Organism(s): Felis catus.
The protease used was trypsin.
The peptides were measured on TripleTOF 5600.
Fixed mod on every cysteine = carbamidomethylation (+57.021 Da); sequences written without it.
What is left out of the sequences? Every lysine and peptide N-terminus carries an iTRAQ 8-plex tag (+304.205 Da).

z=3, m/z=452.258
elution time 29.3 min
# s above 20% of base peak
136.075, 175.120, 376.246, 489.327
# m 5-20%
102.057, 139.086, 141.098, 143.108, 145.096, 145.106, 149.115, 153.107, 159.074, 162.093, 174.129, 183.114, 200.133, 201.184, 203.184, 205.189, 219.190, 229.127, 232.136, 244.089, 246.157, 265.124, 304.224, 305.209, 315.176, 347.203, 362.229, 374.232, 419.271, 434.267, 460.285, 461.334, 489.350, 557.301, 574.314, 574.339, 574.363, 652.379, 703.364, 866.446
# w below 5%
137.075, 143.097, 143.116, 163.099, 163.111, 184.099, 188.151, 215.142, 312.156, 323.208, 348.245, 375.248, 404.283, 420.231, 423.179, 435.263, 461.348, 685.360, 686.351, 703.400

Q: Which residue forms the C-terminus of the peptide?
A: R, arginine.

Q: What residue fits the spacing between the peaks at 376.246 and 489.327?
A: The match is leucine or isoleucine (L/I): gap 113.081, residue mass 113.084.

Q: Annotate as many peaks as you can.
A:
ion	m/z
y1	175.120
y2	246.157
y3	347.203
y4	460.285
y5	574.339
y6	703.364
y7	866.446
b1	376.246
b2	489.327
y2-NH3	229.127
y5-NH3	557.301
y6-H2O	685.360
y6-NH3	686.351
a2	461.334
Imm-Y	136.075

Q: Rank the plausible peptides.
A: ALYENLTAR
How sure: 99%
Runners-up: none close